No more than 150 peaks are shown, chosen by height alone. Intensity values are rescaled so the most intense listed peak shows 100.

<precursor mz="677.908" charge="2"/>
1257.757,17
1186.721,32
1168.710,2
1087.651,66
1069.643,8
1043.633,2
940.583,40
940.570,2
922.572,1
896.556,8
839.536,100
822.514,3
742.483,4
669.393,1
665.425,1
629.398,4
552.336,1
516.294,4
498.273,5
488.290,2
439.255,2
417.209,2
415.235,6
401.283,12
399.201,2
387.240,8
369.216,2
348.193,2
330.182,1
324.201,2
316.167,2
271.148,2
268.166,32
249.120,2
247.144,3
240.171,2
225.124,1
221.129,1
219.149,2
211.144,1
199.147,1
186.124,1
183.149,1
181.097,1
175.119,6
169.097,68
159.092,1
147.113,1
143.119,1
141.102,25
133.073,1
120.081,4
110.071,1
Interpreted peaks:
175.119 y1
629.398 y5
742.483 y6
839.536 y7
940.583 y8
1087.651 y9
1186.721 y10
1257.757 y11
169.097 b2
268.166 b3
415.235 b4
822.514 y7-17
922.572 y8-18
1069.643 y9-18
1168.710 y10-18
498.273 b5-18
141.102 a2
240.171 a3
387.240 a4
669.393 prec-17^2+
183.149 int(PI-28)
211.144 int(PI)
219.149 int(VF-28)
247.144 int(VF)
330.182 int(VFT-18)
348.193 int(VFT)
439.255 int(PILD)
552.336 int(PILDL)
665.425 int(PILDLL)
120.081 F immonium
Candidate sequences: {"PAVFTPILDLLR": "99%"}
Modified residues: none
Matched intensity: 90%
Bonds covered: 8 of 11

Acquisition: The sample was digested using trypsin.